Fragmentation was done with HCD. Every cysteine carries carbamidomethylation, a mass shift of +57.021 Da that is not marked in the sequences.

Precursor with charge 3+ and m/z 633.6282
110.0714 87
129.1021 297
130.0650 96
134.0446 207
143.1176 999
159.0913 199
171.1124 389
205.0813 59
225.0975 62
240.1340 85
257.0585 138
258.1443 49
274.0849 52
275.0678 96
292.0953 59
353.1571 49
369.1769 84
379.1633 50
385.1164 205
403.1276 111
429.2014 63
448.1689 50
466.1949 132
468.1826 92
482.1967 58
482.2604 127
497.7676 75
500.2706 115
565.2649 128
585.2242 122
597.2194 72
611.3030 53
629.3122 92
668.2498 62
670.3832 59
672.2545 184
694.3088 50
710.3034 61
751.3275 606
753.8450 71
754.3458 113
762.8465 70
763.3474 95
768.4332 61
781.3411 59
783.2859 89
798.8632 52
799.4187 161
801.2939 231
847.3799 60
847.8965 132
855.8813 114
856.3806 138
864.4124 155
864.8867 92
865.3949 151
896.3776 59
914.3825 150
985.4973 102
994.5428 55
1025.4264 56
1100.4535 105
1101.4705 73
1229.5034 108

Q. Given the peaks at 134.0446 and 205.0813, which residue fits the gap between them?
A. The gap equals 71.0367 and corresponds to alanine (A), which has a residue mass of 71.0371.

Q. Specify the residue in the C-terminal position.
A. D, aspartate.

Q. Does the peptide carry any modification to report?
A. No reportable modification.

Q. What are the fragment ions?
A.
134.04,y1+ +D
205.08,y2+ +A
448.17,y4+ +QD
585.22,y5+ +H
672.25,y6+ +S
801.29,y7+ +E
914.38,y8+ +L
1100.45,y9+ +W
1229.50,y10+ +E
864.89,y14++
171.11,b2+ +AV
429.20,b4+ +EE
799.42,b7+ +KIE
985.50,b8+ +W
847.90,b14++
783.29,y7-H2O+
896.38,y8-H2O+
855.88,y14-H2O++
856.38,y14-NH3++
143.12,a2+
225.10,int SH
240.13,int EK-H2O
258.14,int EK
353.16,int SHQ
468.18,int SHQD
482.20,int ESHQ
500.27,int EEKI
110.07,imm H
159.09,imm W
865.39,y14++ iso1

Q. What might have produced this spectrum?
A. AVEEKIEWLESHQDAD
Match probability: 0.99

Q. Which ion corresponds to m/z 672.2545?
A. m/z 672.2545 represents y6+, namely the last 6 residues (SHQDAD), charge 1+.